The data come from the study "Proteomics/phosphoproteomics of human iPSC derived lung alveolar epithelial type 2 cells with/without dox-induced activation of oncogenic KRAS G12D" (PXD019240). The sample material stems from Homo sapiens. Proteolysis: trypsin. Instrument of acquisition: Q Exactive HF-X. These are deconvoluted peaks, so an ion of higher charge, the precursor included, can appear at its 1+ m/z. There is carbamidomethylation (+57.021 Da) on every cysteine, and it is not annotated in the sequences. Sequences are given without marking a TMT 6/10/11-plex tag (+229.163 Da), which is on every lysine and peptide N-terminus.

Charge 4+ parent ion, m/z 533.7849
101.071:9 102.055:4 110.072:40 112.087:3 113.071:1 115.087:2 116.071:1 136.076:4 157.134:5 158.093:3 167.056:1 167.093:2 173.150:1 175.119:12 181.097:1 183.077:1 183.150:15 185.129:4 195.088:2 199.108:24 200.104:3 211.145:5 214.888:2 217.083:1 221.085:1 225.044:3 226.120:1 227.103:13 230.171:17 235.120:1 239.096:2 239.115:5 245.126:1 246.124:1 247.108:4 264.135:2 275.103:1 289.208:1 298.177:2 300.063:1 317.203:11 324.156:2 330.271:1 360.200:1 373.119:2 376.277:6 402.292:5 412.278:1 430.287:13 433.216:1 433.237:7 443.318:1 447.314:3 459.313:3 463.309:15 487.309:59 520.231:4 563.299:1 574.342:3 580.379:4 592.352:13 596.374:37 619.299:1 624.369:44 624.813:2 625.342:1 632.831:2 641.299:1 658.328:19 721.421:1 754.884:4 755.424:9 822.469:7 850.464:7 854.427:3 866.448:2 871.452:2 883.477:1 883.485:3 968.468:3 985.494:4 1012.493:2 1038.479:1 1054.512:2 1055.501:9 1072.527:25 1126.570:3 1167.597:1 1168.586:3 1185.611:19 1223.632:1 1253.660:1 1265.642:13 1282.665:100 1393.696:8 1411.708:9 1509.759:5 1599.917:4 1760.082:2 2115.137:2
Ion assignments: 175.119 (y1); 433.216 (y4); 658.328 (y6); 871.452 (y8); 985.494 (y9); 1072.527 (y10); 1185.611 (y11); 1282.665 (y12); 1411.708 (y13); 754.884 (y14²⁺); 317.203 (b1); 430.287 (b2); 487.309 (b3); 624.369 (b4); 721.421 (b5); 850.464 (b6); 158.093 (y1-NH3); 245.126 (y2-NH3); 641.299 (y6-NH3); 854.427 (y8-NH3); 968.468 (y9-NH3); 1054.512 (y10-H2O); 1055.501 (y10-NH3); 1167.597 (y11-H2O); 1168.586 (y11-NH3); 1265.642 (y12-NH3); 632.831 (y12-H2O²⁺); 1393.696 (y13-H2O); 412.278 (b2-H2O); 289.208 (a1); 402.292 (a2); 459.313 (a3); 596.374 (a4); 822.469 (a6); 167.093 (int GH-CO); 183.150 (int PL-CO); 195.088 (int GH); 199.108 (int PE-CO); 211.145 (int PL); 226.120 (int PQ); 227.103 (int PE); 235.120 (int HP); 298.177 (int PLS); 324.156 (int PEP); 625.342 (int PLSNGR); 101.071 (Imm-Q); 102.055 (Imm-E); 110.072 (Imm-H); 112.087 (Imm-R-NH3); 230.171 (whole tag)
Rank 1: SLGHPEPLSNGRPQGNSR - 99%
PTMs: only the fixed ones | Precursor mass error: +0.9 ppm | Share of listed intensity explained: 79% | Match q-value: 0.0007 | From protein: Presenilin-1 (PSEN1, P49768) | Residues: 43-60 | Organism: Homo sapiens | Order taken from the database: G11-R12, P13-Q14, G15-S17